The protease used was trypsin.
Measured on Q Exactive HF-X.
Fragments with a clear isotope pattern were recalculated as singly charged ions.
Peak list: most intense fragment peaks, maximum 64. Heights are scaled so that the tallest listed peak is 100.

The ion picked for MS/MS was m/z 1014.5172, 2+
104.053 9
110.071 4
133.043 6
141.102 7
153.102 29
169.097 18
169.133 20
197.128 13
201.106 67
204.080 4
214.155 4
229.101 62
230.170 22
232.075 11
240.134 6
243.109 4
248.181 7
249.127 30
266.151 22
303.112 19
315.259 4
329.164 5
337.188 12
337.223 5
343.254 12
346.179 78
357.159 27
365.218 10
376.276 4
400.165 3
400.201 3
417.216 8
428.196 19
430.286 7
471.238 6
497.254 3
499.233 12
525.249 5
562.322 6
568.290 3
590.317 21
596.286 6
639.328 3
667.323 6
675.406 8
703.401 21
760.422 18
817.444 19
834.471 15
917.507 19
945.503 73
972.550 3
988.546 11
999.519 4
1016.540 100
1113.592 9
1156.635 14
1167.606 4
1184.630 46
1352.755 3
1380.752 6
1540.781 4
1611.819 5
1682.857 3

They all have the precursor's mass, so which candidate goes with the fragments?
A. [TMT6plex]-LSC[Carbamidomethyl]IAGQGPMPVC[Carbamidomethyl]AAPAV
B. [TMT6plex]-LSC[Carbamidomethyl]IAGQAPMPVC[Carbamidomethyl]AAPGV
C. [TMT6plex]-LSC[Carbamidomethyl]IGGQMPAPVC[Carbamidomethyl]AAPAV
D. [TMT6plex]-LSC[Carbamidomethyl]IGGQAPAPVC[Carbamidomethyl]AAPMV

Candidate D.

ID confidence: 99%
Peak labels:
Imm-M	104.053
Imm-C(cam)	133.043
int AP-CO	141.102
int AP	169.097
int PV-CO	169.133
int PV	197.128
int PM-CO	201.106
int C[Carbamidomethyl]A-CO	204.080
int PM	229.101
tag ion	230.170
int C[Carbamidomethyl]A	232.075
int APA	240.134
int GGQ	243.109
y2	249.127
int PAP	266.151
int C[Carbamidomethyl]AA	303.112
a1	315.259
int APAP	337.188
b1	343.254
y3	346.179
int PVC[Carbamidomethyl]	357.159
int PAPV	365.218
int C[Carbamidomethyl]AAP	400.165
y4	417.216
int APVC[Carbamidomethyl]	428.196
b2	430.286
int PVC[Carbamidomethyl]AA	499.233
int PAPVC[Carbamidomethyl]	525.249
a3	562.322
b3	590.317
int PAPVC[Carbamidomethyl]A	596.286
a4	675.406
b4	703.401
b5	760.422
b6	817.444
a7	917.507
b7	945.503
a8	988.546
b8-NH3	999.519
b8	1016.540
b9	1113.592
a10	1156.635
b10-NH3	1167.606
b10	1184.630
a12	1352.755
b12	1380.752
b13	1540.781
b14	1611.819
b15	1682.857